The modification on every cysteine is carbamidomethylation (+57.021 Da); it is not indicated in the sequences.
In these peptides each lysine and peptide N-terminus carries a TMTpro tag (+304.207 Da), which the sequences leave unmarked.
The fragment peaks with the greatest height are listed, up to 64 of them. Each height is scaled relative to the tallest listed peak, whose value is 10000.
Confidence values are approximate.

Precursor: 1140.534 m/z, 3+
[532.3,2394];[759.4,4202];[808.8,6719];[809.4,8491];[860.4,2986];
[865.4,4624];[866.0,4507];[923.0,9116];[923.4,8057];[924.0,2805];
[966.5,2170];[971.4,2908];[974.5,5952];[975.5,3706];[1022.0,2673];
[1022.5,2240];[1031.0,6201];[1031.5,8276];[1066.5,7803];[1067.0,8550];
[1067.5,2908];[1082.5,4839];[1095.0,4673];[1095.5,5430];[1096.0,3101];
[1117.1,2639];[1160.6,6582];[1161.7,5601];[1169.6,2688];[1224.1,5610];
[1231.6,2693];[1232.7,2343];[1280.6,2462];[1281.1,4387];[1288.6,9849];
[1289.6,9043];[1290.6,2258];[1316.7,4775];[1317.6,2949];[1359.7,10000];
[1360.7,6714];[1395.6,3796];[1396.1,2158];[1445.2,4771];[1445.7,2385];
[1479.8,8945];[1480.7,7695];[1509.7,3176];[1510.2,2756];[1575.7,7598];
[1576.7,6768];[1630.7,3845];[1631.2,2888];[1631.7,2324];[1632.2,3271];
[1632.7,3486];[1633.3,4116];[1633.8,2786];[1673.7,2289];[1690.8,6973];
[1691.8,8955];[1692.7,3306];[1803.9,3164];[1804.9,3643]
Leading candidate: FQTSANESFYHIDSEAGAWNTGAVENNR
Estimated probability: 99%
Modified residues: only the fixed ones; Intensity explained: 59%; Protein match: Glutamine synthetase (KY5_2186, A0A291Q6Z0); Residues: 141-168; Protein's organism: Streptomyces formicae; Neutral mass: 3418.580 Da; Order not shown by the fragments: F1-E7, G22-V24, E25-R28
Annotated peaks: y(4) (532.3), y(7) (759.4), y(8) (860.4), b(12)^2+ (865.4), b(13)^2+ (923.0), b(14)^2+ (966.5), y(18)^2+ (971.4), y(9) (974.5), y(9) iso1 (975.5), b(15)-18^2+ (1022.0), b(15)^2+ (1031.0), b(16)^2+ (1066.5), b(7) (1082.5), b(17)^2+ (1095.5), y(20)-18^2+ (1117.1), y(10) (1160.6), y(10) iso1 (1161.7), b(8) (1169.6), y(11) (1231.6), y(11) iso1 (1232.7), b(20)^2+ (1280.6), y(12) (1288.6), y(12) iso1 (1289.6), b(9) (1316.7), b(9) iso1 (1317.6), y(13) or b(22)^2+ (1359.7), b(10) (1479.8), b(10) iso1 (1480.7), y(15) (1575.7), y(15) iso1 (1576.7), y(16)-17 (1673.7), y(16) (1690.8), y(16) iso1 (1691.8), y(17) (1803.9), y(17) iso1 (1804.9)

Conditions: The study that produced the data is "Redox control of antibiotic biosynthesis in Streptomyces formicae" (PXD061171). Species of origin: Streptomyces formicae. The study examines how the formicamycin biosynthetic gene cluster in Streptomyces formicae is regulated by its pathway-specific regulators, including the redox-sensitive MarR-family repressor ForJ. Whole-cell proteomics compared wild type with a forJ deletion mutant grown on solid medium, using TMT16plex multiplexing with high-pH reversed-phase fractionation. Sample conditions: material: whole-cell biomass; medium: SFM agar; time: 5 days growth. The protease used was trypsin. Fragmentation by CID; spectra measured on Orbitrap Eclipse. Fragments were measured at unit resolution, so match them within 0.5 m/z.